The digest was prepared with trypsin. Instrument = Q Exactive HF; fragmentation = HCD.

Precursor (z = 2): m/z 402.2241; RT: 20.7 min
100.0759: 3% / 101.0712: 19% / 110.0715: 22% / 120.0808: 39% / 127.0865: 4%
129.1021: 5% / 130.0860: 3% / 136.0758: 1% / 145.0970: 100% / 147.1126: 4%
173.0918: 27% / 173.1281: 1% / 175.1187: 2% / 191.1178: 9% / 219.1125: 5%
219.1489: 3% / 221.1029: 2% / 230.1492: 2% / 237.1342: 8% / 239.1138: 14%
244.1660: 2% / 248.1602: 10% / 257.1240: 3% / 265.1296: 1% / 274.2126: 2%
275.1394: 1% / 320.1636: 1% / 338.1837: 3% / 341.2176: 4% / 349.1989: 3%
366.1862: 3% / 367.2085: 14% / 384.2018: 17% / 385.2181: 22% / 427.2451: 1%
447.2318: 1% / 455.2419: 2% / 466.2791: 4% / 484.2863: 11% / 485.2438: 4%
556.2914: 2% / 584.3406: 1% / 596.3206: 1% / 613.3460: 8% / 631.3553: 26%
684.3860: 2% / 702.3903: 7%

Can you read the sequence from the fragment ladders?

From precursor m/z 402.2241 and charge 2+, the neutral mass comes to 802.434 Da.

The y-ion series, read from the C-terminus, with a start of 19.018 (water plus a proton):
y1 147.1126: +128.0948 = K
y2 248.1602: +101.0476 = T
y3 385.2181: +137.0579 = H
y4 484.2863: +99.0682 = V
y5 631.3553: +147.0690 = F
y6 702.3903: +71.0350 = A
What remains between the final y ion and the whole peptide (MH+)? 101.05 = T

Here is the b series, read from the N-terminus and starting from a proton (1.007):
b2 173.0918: +172.0845 = maybe A + T; order not shown
b3 320.1636: +147.0718 = F
b5 556.2914: +236.1278 = maybe H + V; order not shown
Difference between MH+ less water and the last b ion: 229.14 = maybe K + T; order not shown

The matching sequence is TAFVHTK, which has a calculated mass of 802.434 Da.

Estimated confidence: very high, 99%
Fragment matches: 110.0715 = immonium H, 120.0808 = immonium F, 129.1021 = y1-H2O, 130.0860 = y1-NH3, 145.0970 = a2, 147.1126 = y1, 173.0918 = b2, 191.1178 = int. AF-CO, 219.1125 = int. AF, 221.1029 = int. HT-H2O, 230.1492 = y2-H2O, 237.1342 = int. VH, 239.1138 = int. HT, 248.1602 = y2, 320.1636 = b3, 338.1837 = int. VHT, 367.2085 = y3-H2O, 384.2018 = int. FVH, 385.2181 = y3, 455.2419 = int. AFVH, 466.2791 = y4-H2O, 484.2863 = y4, 556.2914 = b5, 613.3460 = y5-H2O, 631.3553 = y5, 684.3860 = y6-H2O, 702.3903 = y6